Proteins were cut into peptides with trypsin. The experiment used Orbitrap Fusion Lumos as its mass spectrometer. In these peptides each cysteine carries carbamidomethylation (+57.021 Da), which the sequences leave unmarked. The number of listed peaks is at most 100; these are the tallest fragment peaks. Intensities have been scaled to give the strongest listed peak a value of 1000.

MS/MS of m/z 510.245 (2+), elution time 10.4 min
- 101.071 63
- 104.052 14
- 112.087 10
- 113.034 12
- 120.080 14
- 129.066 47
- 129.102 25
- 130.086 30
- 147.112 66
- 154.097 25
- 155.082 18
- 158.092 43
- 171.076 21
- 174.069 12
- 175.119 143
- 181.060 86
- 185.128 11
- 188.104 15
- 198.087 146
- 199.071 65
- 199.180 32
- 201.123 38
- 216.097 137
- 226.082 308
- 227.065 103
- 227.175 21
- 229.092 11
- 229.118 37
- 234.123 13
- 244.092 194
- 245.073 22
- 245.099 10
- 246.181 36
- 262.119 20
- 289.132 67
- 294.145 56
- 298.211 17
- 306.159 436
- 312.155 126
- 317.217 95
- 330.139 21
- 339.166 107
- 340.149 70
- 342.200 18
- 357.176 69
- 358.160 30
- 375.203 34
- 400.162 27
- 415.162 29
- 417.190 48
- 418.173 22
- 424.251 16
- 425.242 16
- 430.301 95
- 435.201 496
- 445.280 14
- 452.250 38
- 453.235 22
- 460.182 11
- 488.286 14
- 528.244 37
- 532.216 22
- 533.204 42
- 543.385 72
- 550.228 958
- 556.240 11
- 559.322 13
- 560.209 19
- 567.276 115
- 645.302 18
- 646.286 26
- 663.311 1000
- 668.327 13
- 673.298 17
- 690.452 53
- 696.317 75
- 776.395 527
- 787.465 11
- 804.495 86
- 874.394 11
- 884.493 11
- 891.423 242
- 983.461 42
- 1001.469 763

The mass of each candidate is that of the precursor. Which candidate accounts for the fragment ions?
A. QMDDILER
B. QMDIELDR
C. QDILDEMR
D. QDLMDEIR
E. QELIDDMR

Choice C, QDILDEMR.

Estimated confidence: 99%
Peaks accounted for:
175.119 → y1
306.159 → y2
435.201 → y3
550.228 → y4
663.311 → y5
776.395 → y6
891.423 → y7
244.092 → b2
357.176 → b3
158.092 → y1-NH3
289.132 → y2-NH3
417.190 → y3-H2O
418.173 → y3-NH3
532.216 → y4-H2O
533.204 → y4-NH3
645.302 → y5-H2O
646.286 → y5-NH3
874.394 → y7-NH3
226.082 → b2-H2O
227.065 → b2-NH3
339.166 → b3-H2O
340.149 → b3-NH3
452.250 → b4-H2O
453.235 → b4-NH3
567.276 → b5-H2O
696.317 → b6-H2O
101.071 → a1
216.097 → a2
199.180 → internal-IL-CO
201.123 → internal-DI-CO
227.175 → internal-IL
229.118 → internal-DI
342.200 → internal-DIL
358.160 → internal-LDE
104.052 → M immonium
112.087 → R-NH3 immonium